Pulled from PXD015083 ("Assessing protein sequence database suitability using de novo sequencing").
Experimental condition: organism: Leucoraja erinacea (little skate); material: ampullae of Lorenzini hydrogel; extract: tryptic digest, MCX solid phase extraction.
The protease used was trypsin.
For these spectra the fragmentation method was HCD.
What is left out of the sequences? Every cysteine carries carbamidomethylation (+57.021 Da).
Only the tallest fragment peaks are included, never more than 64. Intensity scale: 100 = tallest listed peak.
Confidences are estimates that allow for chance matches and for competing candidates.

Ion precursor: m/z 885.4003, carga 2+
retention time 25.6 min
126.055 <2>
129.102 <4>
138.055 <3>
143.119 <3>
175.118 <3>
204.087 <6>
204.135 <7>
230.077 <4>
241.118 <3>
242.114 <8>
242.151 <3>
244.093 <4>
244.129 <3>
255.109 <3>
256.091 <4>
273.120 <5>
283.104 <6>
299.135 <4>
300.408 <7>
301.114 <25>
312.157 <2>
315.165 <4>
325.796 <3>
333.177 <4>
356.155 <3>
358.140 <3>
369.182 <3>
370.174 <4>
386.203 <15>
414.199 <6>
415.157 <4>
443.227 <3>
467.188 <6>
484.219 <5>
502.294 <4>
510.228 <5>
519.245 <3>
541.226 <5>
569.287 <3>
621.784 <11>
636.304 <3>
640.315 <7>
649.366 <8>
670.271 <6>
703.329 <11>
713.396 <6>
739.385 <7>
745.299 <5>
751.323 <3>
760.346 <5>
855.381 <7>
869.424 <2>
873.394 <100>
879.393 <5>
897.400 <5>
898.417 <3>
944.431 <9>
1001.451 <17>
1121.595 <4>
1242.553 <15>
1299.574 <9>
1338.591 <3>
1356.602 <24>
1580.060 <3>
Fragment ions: 129.102 -> y1-H2O | 204.135 -> y2 | 242.114 -> int(P[+15.9949]Q) | 242.151 -> int(AGI) | 244.093 -> b3 | 273.120 -> a4 | 283.104 -> b4-H2O | 299.135 -> int(GP[+15.9949]Q) | 301.114 -> b4 | 315.165 -> y3-H2O | 333.177 -> y3 | 356.155 -> int(GGP[+15.9949]Q) | 370.174 -> int(P[+15.9949]QGA) | 386.203 -> a5 | 414.199 -> b5 | 510.228 -> b7-H2O | 519.245 -> y5 | 541.226 -> int(P[+15.9949]GPSGE) | 621.784 -> y13(2+) | 703.329 -> y7 | 760.346 -> y8 | 855.381 -> y9-H2O | 873.394 -> y9 | 879.393 -> b11-H2O | 897.400 -> b11 | 944.431 -> y10 | 1001.451 -> y11 | 1242.553 -> y13 | 1299.574 -> y14 | 1338.591 -> y15-H2O | 1356.602 -> y15
Assignment: GDAGIGGP[+15.9949]QGAP[+15.9949]GPSGEEGK - 75%